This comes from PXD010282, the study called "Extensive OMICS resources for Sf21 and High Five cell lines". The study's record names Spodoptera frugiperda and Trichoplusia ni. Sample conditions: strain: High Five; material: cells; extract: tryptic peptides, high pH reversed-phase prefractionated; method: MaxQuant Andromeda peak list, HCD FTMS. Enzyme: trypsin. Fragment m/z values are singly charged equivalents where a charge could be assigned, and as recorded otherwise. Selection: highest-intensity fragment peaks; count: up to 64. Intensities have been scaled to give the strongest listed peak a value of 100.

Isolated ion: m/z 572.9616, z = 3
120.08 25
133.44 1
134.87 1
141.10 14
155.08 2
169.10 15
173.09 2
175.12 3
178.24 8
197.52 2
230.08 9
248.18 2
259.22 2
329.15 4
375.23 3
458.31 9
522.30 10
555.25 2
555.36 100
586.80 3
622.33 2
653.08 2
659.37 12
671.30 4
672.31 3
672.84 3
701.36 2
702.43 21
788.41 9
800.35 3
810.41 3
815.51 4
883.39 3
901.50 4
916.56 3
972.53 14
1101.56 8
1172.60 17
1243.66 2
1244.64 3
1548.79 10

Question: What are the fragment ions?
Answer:
120.08,immonium F
141.10,a2+
169.10,b2+
175.12,y1+
375.23,y3+
522.30,y4+
586.80,y10++
622.33,y11++
659.37,y5+
672.84,y12++
701.36,y13++
788.41,y6+
810.41,y15++
901.50,y7+
972.53,y8+
1101.56,y9+
1172.60,y10+
1243.66,y11+
1548.79,y14+

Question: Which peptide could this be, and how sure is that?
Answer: PAFGTAAEALEHFLSR
Reliability: very strong
Other candidates: none in contention

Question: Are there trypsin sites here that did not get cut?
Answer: No site was missed.

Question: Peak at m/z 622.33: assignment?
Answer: That's y11++ at m/z 622.33, in other words the last 11 residues (AAEALEHFLSR), charge 2+.

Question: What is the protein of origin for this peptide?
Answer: Vesicle-fusing ATPase (SFRICE_003131, A0A2H1VZQ1, Spodoptera frugiperda), residues 490 to 505; it is shared, with other genes numbering 2.